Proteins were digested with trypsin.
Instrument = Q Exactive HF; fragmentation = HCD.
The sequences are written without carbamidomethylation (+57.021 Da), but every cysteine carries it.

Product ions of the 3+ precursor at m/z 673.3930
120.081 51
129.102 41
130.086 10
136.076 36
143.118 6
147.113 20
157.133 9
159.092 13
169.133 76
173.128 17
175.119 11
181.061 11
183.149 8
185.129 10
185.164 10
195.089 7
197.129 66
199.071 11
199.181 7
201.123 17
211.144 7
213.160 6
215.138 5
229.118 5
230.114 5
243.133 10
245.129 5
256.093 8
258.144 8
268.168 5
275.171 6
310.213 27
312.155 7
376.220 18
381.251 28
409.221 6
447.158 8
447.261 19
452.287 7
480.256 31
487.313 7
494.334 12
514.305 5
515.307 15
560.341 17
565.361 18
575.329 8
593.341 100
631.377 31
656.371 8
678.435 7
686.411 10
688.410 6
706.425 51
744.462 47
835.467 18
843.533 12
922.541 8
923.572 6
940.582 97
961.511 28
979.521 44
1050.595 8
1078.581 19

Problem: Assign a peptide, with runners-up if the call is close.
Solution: HGTLALIESGVPVIALATQK, probability 99%

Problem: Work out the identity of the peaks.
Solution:
  147.113 y1+
  275.171 y2+
  376.220 y3+
  447.261 y4+
  560.341 y5+
  631.377 y6+
  744.462 y7+
  843.533 y8+
  940.582 y9+
  195.089 b2+
  409.221 b4+
  480.256 b5+
  593.341 b6+
  706.425 b7+
  835.467 b8+
  979.521 b10+
  1078.581 b11+
  129.102 y1-H2O+
  130.086 y1-NH3+
  258.144 y2-NH3+
  575.329 b6-H2O+
  688.410 b7-H2O+
  961.511 b10-H2O+
  1050.595 a11+
  157.133 internal-LA-CO
  169.133 internal-VP-CO
  185.129 internal-LA
  185.164 internal-VI-CO
  197.129 internal-VP
  213.160 internal-VI
  215.138 internal-TL
  230.114 internal-TQ
  243.133 internal-IE
  310.213 internal-PVI
  381.251 internal-PVIA
  494.334 internal-PVIAL

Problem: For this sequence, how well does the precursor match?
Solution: theoretical_mz=673.3930; error=0.0 ppm.

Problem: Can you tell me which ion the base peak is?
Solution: m/z 593.341 is assigned as b6+, that is, the first 6 residues (HGTLAL), charge 1+.

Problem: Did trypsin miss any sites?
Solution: None.